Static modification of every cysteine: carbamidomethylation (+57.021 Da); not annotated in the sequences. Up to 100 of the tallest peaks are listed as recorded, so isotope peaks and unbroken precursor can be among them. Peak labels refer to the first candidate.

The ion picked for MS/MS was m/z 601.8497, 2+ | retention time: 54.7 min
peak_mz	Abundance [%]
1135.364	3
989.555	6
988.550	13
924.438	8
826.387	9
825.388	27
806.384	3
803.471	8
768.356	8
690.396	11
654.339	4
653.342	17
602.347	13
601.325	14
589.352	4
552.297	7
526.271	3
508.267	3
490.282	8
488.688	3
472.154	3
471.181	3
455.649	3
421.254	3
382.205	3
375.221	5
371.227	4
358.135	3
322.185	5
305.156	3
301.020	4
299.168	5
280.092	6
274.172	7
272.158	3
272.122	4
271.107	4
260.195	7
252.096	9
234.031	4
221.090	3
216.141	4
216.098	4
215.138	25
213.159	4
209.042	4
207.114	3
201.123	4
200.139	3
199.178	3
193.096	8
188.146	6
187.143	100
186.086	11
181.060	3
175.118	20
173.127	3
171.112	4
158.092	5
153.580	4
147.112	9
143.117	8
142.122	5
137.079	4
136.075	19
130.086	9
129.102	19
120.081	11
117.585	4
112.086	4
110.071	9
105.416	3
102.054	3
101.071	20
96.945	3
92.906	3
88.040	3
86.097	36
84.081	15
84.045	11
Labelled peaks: 147.112: y1, 260.195: y2, 490.282: y4, 589.352: y5, 690.396: y6, 803.471: y7, 988.550: y9, 215.138: b2, 272.158: b3, 129.102: y1-H2O, 130.086: y1-NH3, 371.227: y3-H2O, 382.205: b4-H2O, 187.143: a2, 299.168: internal LGQ, 84.045: imm(E-H2O), 84.081: imm(K-NH3), 86.097: imm(L/I), 101.071: imm(Q), 102.054: imm(E), 188.146: a2 iso1, 216.141: b2 iso1, 989.555: y9 iso1
Proposed peptides: {"TLGQLTVTELK": "99%"}
Explained intensity: 49%
Protein: (Glutamate-ammonia-ligase) adenylyltransferase, subunit B (glnEb, A0A0K2G9U0)
Position in protein: 167-177
Neutral mass: 1201.685 Da
Order taken from the database: T1-L2, T8-E9

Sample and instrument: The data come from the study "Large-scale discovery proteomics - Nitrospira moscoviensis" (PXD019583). Organism: Nitrospira moscoviensis. Conditions of this sample: run type: fraction series; strain: M-1; genome: NZ_CP011801.1; material: cells; medium: NOB mineral salts medium with nitrite; setting: membrane bioreactor, steady state; extract: soluble protein fraction, high pH reversed-phase fractionated; fraction: high pH fraction 4. enzyme=trypsin. Mass spectrometer: Q Exactive.